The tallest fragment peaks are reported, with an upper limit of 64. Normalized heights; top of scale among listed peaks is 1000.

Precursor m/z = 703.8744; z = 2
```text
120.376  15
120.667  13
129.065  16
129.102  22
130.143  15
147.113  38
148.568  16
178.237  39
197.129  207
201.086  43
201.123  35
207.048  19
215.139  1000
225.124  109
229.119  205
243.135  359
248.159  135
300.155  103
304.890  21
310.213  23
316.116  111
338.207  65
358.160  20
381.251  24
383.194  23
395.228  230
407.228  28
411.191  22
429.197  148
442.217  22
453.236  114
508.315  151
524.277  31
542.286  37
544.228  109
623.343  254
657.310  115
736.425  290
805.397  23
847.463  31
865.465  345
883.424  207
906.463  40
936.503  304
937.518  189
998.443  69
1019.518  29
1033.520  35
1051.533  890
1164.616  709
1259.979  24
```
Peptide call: EILDAELDLFTK
Probability correct: 0.99
Next best: nothing close
Mods: none; Molecular formula: C64H103N13O22; Precursor error: +0.1 ppm; Observed mass: 1405.734 Da; Order not shown by the fragments: E1-I2
Annotation:
129.102,y1-H2O+
147.113,y1+
201.086,int. AE
201.123,int. LD-CO
215.139,a2+
225.124,b2-H2O+
229.119,int. LD
243.135,b2+
248.159,y2+
300.155,int. LDA
316.116,int. DAE
338.207,b3-H2O+
358.160,int. ELD
395.228,y3+
429.197,int. LDAE
453.236,b4-H2O+
508.315,y4+
524.277,b5-H2O+
542.286,b5+
623.343,y5+
736.425,y6+
847.463,y7-H2O+
865.465,y7+
936.503,y8+
1033.520,y9-H2O+
1051.533,y9+
1164.616,y10+

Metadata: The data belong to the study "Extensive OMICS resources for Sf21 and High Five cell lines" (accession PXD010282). Species in the dataset: Spodoptera frugiperda and Trichoplusia ni. Recorded for this sample: strain: High Five; material: cells; extract: tryptic peptides, high pH reversed-phase prefractionated; method: MaxQuant Andromeda peak list, HCD FTMS. Protease for the digest: trypsin. The peak lists were processed by MaxQuant, which moves fragments of known charge to their 1+ m/z.